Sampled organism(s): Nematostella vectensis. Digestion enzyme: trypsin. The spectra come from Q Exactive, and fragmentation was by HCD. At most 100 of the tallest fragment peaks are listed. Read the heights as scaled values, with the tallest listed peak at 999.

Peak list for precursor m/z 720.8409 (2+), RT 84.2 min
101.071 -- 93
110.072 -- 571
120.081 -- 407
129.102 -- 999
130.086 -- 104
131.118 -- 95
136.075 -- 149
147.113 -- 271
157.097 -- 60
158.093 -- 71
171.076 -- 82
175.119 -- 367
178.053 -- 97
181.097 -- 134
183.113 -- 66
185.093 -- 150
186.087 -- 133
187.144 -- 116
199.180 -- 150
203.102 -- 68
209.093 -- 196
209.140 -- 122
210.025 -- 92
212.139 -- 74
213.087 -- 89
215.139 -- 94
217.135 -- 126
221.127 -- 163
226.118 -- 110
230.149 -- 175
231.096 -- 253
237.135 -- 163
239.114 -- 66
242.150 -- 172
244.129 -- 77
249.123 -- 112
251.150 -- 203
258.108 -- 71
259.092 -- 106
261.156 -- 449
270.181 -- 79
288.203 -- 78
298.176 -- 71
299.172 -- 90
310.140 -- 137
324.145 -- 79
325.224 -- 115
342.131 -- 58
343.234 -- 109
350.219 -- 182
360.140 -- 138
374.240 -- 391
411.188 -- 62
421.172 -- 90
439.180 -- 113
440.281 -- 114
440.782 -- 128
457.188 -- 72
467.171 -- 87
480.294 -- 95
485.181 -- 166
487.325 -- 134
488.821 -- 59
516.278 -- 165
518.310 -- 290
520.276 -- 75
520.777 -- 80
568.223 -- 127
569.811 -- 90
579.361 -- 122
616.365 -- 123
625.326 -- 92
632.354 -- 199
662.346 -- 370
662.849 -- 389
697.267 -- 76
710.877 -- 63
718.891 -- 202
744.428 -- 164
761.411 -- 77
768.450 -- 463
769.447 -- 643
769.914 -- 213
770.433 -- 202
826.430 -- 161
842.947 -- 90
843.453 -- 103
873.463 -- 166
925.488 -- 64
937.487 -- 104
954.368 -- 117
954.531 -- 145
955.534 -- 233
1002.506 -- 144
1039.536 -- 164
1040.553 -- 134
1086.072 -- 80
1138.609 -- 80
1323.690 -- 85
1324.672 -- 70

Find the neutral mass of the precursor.
Result 1439.667 Da; calc: (m/z − 1.00728) × 2.

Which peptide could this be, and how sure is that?
[Gln->pyro-Glu]-QPTEEEQEILNK (fairly high, 90%)

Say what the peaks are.
y1+ +K at 147.113, y2+ +N at 261.156, y3+ +L at 374.240, y4+ +I at 487.325, y5+ +E at 616.365, y6+ +Q at 744.428, y7+ +E at 873.463, y8+ +E at 1002.506, b2+ +[Gln->pyro-Glu]-QP at 209.093, b3+ +T at 310.140, b4+ +E at 439.180, b5+ +E at 568.223, b6+ +E at 697.267, b8+ +QE at 954.368, y1-H2O+ at 129.102, y1-NH3+ at 130.086, y2-NH3+ at 244.129, b4-H2O+ at 421.172, a2+ at 181.097, a4+ at 411.188, immonium Q at 101.071

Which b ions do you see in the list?
b2, b3, b4, b5, b6 and b8.

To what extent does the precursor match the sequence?
The error is -7.5 ppm relative to the theoretical m/z of 720.8463.